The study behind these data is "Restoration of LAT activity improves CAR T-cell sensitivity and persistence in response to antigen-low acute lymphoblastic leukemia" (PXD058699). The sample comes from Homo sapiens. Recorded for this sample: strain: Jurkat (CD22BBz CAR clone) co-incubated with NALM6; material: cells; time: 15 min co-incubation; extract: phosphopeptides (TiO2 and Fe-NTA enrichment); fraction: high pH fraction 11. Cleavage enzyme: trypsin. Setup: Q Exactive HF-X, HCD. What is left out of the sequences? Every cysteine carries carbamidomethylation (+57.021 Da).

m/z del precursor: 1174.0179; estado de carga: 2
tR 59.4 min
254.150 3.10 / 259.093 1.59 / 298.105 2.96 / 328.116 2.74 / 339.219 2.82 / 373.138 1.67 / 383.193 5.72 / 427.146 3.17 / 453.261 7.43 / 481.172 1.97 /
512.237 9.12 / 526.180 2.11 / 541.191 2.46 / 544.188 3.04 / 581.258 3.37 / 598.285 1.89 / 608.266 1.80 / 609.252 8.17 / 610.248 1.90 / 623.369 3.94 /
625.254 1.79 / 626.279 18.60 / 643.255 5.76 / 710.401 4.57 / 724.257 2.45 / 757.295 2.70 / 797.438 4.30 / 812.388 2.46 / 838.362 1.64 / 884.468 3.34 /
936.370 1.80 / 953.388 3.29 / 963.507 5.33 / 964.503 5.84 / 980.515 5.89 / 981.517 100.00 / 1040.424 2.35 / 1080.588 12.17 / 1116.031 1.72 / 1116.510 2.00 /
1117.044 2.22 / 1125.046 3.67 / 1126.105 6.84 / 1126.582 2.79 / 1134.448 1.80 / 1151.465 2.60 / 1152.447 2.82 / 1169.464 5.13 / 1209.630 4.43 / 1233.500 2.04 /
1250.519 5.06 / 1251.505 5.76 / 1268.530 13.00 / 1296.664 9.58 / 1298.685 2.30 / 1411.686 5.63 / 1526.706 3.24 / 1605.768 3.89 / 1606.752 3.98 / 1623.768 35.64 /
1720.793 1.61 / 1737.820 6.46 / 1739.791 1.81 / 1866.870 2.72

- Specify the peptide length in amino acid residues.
  The peptide is 22 residues long.

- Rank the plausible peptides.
  LS(+79.97)AEENPDDSEVPSSSGINSTK(+4.03)
Confidence: high, 99%
Alternative assignments: none in contention

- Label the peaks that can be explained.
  [(981.517, "y10"), (1623.768, "y16"), (626.279, "b6-H3PO4"), (1268.530, "b12-H3PO4"), (1080.588, "y11"), (1296.664, "y13"), (512.237, "b5-H3PO4"), (453.261, "y4"), (1737.820, "y17"), (964.503, "y10-NH3"), (643.255, "internal PDDSEV"), (383.193, "b4-H3PO4"), (1411.686, "y14"), (963.507, "y10-H2O"), (1169.464, "b11-H3PO4"), (710.401, "y7"), (1209.630, "y12"), (797.438, "y8"), (1606.752, "y16-NH3"), (623.369, "y6"), (1605.768, "y16-H2O"), (884.468, "y9"), (953.388, "b9-H3PO4"), (1526.706, "y15"), (254.150, "b3-H3PO4"), (544.188, "internal PDDSE"), (339.219, "y3"), (328.116, "internal PDD"), (1866.870, "y18"), (812.388, "y16^2"), (724.257, "b6"), (1040.424, "b10-H3PO4"), (481.172, "b4"), (373.138, "internal EEN"), (838.362, "b8-H3PO4"), (1720.793, "y17-NH3"), (259.093, "internal EE")]